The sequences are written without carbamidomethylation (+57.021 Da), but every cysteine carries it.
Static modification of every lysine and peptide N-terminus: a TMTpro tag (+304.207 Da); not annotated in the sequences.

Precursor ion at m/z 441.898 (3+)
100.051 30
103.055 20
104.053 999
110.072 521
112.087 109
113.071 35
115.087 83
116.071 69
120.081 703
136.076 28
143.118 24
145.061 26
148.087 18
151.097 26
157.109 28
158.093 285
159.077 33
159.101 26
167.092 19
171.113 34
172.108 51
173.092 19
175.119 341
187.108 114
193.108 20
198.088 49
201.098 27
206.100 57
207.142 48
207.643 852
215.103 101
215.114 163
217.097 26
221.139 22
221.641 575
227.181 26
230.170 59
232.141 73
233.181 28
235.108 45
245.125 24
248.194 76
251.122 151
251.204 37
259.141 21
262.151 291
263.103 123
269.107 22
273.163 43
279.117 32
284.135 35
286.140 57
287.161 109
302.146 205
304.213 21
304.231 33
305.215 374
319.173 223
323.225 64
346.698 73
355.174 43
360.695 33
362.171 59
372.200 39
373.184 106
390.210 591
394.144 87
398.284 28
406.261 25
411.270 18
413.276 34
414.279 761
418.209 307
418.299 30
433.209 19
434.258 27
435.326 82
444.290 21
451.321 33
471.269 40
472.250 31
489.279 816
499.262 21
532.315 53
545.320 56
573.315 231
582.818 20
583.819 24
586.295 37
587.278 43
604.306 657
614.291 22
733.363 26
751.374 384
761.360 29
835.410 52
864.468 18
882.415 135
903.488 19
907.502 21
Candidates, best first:
1. HMFDVASGR (confidence 99%)
Modifications: only the fixed ones
Chemical formula: C51[13C]7H91N15[15N]2O16S
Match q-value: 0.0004
Protein: Spermatogenesis-associated protein 20 (SPATA20, Q8TB22)
Location: 542-550
Measured neutral mass: 1322.672 Da
Stretches of unproven order: none
Matched peaks: 175.12 -> y1 +R, 232.14 -> y2 +G, 319.17 -> y3 +S, 390.21 -> y4 +A, 489.28 -> y5 +V, 604.31 -> y6 +D, 751.37 -> y7 +F, 882.42 -> y8 +M, 221.64 -> b1^2+ +H, 573.32 -> b2 +M, 287.16 -> b2^2+, 360.70 -> b3^2+ +F, 835.41 -> b4 +D, 418.21 -> b4^2+, 157.11 -> y1-H2O, 158.09 -> y1-NH3, 215.11 -> y2-NH3, 302.15 -> y3-NH3, 372.20 -> y4-H2O, 373.18 -> y4-NH3, 471.27 -> y5-H2O, 472.25 -> y5-NH3, 586.30 -> y6-H2O, 587.28 -> y6-NH3, 733.36 -> y7-H2O, 414.28 -> a1, 545.32 -> a2, 143.12 -> internal-VA-CO, 145.06 -> internal-SG, 159.08 -> internal-AS, 171.11 -> internal-VA, 187.11 -> internal-DV-CO, 215.10 -> internal-DV, 235.11 -> internal-FD-CO, 251.12 -> internal-MF-CO, 263.10 -> internal-FD, 279.12 -> internal-MF, 286.14 -> internal-DVA, 362.17 -> internal-FDV, 394.14 -> internal-MFD, 433.21 -> internal-FDVA, 104.05 -> imm M, 110.07 -> imm H, 112.09 -> imm R-NH3, 120.08 -> imm F, 305.22 -> cleaved tag

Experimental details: Experimental condition: organism: Homo sapiens; influenza A virus; strain: A549; material: cells; fraction: F13. enzyme=trypsin. Fragmentation used: HCD.